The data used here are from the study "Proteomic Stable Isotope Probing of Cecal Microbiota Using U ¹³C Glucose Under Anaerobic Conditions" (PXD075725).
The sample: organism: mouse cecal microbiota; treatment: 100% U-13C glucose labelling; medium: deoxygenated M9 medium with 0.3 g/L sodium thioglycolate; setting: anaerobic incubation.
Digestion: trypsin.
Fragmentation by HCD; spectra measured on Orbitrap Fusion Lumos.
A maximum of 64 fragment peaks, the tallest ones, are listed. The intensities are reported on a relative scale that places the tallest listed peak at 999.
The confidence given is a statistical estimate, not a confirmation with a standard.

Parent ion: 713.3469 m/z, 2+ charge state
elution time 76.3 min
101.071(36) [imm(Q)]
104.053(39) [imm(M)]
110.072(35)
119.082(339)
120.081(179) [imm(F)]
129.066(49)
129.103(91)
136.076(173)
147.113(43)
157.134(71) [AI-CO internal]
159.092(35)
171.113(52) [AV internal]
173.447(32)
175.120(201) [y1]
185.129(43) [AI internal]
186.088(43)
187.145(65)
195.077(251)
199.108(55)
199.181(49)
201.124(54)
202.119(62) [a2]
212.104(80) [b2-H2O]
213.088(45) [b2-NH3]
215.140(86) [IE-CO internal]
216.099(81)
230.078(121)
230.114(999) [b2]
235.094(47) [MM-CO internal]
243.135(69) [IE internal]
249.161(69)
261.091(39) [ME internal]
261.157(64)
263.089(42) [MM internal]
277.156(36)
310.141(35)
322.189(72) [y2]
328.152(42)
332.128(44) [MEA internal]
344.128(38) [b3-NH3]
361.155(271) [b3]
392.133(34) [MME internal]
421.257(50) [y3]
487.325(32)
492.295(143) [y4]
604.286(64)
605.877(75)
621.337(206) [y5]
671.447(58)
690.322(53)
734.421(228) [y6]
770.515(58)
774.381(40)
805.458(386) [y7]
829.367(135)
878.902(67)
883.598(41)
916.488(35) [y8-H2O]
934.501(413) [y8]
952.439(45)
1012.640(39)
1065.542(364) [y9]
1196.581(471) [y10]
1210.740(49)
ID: TQMMEAIEAVFR (99%)
Modifications: none
Molecular formula: C61H100N16O19S2
Explained intensity: 66%